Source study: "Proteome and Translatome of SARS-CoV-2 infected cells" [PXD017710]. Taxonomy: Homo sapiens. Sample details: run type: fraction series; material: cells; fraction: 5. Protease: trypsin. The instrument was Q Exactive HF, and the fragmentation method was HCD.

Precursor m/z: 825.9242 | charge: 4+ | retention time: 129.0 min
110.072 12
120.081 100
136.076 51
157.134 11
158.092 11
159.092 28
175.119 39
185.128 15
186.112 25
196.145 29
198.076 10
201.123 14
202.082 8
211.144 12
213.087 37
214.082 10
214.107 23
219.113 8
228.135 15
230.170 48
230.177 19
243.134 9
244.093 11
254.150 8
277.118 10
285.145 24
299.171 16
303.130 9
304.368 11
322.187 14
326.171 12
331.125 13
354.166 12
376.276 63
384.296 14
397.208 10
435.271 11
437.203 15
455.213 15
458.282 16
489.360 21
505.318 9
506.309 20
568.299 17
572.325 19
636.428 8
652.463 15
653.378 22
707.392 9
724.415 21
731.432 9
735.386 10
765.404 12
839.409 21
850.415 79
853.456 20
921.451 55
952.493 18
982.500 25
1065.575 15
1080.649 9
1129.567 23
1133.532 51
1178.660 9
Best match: [+229.1629]-LDNYDAPDIANIAISNELFEEAFAIFR - confident, 99%
Elemental formula: C148[13C]4H227N34[15N]O47 | Monoisotopic mass: 3299.6553 Da | Intensity explained: 62% | Backbone bonds with an ion: 15 of 26 | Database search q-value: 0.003 | Protein: Clathrin heavy chain 1 (CLTC, Q00610) | Position in protein: 1047-1073 | Species: Homo sapiens | Observed mass: 3299.668 Da | Order not shown by the fragments: L1-D2, P7-D8, I9-L18
Fragment ions:
110.072 12 ?
120.081 100 Imm-F
136.076 51 Imm-Y
157.134 11 internal-IA-28
158.092 11 y1-17
159.092 28 ?
175.119 39 y1
185.128 15 internal-IA
186.112 25 ?
196.145 29 ?
198.076 10 ?
201.123 14 internal-IS
202.082 8 internal-SN
211.144 12 ?
213.087 37 internal-PD
214.082 10 ?
214.107 23 ?
219.113 8 internal-AF
228.135 15 internal-NI
230.170 48 whole tag
230.177 19 ?
243.134 9 internal-EL
244.093 11 internal-NE
254.150 8 ?
277.118 10 internal-FE
285.145 24 ?
299.171 16 internal-IAN
303.130 9 ?
304.368 11 ?
322.187 14 y2
326.171 12 internal-PDI
331.125 13 internal-SNE
354.166 12 ?
376.276 63 ?
384.296 14 ?
397.208 10 internal-APDI
435.271 11 y3
437.203 15 ?
455.213 15 ?
458.282 16 b2
489.360 21 ?
505.318 9 ?
506.309 20 y4
568.299 17 ?
572.325 19 b3
636.428 8 ?
652.463 15 ?
653.378 22 y5
707.392 9 y6-17
724.415 21 y6
731.432 9 ?
735.386 10 b4
765.404 12 ?
839.409 21 ?
850.415 79 b5
853.456 20 y7
921.451 55 b6
952.493 18 ?
982.500 25 y8
1065.575 15 ?
1080.649 9 ?
1129.567 23 y9
1133.532 51 b8
1178.660 9 ?